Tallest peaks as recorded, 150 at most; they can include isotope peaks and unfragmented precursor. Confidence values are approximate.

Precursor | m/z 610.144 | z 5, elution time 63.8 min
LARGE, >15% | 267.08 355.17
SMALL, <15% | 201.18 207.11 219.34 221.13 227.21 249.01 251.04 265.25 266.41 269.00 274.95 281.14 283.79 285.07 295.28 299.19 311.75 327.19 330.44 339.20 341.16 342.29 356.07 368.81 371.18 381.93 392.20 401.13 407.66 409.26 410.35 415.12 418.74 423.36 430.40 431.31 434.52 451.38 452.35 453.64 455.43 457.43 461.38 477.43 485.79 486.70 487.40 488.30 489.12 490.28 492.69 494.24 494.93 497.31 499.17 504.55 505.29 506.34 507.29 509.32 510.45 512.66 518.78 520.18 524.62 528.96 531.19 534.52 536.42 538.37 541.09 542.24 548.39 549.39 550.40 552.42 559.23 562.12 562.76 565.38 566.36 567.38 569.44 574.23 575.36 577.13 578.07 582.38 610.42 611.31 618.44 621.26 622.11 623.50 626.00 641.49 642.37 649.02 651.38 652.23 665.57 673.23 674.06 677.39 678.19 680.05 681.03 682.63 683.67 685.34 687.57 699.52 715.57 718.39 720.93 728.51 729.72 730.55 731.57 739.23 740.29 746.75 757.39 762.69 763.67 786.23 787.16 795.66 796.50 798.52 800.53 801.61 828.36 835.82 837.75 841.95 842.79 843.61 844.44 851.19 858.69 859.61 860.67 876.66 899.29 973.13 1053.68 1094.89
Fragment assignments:
y1 +K(itraq8): 451.38
y2 +D: 566.36
y5 +PPV: 859.61
y5++: 430.40
y7++ +DE: 552.42
y8++ +F: 626.00
y9++ +I: 682.63
y10++ +I: 739.23
b10++: 680.05
b11++ +V: 729.72
b12++ +L: 786.23
b13++ +I: 842.79
b14++ +I: 899.29
y1 isotope: 452.35
y2 isotope: 567.38
y5 isotope: 860.67
Candidate sequences:
  (itraq8)-FHGILDQGEGVLIIFDEPPVDK(itraq8), 90%
Chemical formula: C127[13C]14H220N32[15N]2O40
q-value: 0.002
Neutral mass: 3045.684 Da
Order not shown by the fragments: F1-G10, D16-E17, P18-V20

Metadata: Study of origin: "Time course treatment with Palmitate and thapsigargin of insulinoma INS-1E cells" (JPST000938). Source organism: Rattus rattus. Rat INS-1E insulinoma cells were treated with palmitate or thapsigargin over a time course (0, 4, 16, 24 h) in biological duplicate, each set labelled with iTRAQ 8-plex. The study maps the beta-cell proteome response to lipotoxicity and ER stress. Digestion was done with trypsin. Instrument used: LTQ Orbitrap Velos. Fragmentation used: CID. Fragment tolerance: 0.5 m/z.